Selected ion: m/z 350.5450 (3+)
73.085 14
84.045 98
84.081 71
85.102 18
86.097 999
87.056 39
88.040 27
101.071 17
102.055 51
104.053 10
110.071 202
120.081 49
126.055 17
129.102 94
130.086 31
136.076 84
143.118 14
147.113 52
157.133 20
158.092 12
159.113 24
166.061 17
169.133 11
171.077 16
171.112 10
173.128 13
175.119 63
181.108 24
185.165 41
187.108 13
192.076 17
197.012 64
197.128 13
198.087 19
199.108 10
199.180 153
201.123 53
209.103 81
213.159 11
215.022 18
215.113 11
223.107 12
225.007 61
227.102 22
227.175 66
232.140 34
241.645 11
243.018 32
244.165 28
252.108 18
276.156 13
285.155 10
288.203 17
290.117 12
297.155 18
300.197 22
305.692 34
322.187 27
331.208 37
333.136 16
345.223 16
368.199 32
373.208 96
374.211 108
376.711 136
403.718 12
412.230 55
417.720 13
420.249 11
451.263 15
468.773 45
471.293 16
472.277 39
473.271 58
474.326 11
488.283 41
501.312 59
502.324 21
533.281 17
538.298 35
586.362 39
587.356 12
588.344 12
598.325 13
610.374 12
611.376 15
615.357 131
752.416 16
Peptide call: ILAHNGLVGR - confident, 99%
Calculated mass: 1048.6142 Da; Precursor mass error: -0.9 ppm; Share of listed intensity explained: 56%; Bond coverage: 8 of 9; Neutral mass: 1048.613 Da; Order not shown by the fragments: G6-L7
Fragment annotation:
m/z 86.097: imm. L/I
m/z 87.056: imm. N
m/z 110.071: imm. H
m/z 143.118: int GL-CO
m/z 158.092: y1-NH3
m/z 171.112: int GL
m/z 175.119: y1
m/z 181.108: int AH-CO
m/z 185.165: int LV-CO
m/z 199.180: a2
m/z 209.103: int AH
m/z 213.159: int LV
m/z 215.113: y2-NH3
m/z 227.175: b2
m/z 232.140: y2
m/z 252.108: int HN
m/z 285.155: int NGL
m/z 322.187: int LAH
m/z 331.208: y3
m/z 368.199: y7-NH3++
m/z 376.711: y7++
m/z 403.718: y8-NH3++
m/z 412.230: y8++
m/z 468.773: y9++
m/z 501.312: y5
m/z 598.325: y6-NH3
m/z 615.357: y6
m/z 752.416: y7

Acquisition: Species in the dataset: Homo sapiens and Mus musculus. The protein sample was treated with trypsin for digestion. Analysis was carried out on Q Exactive.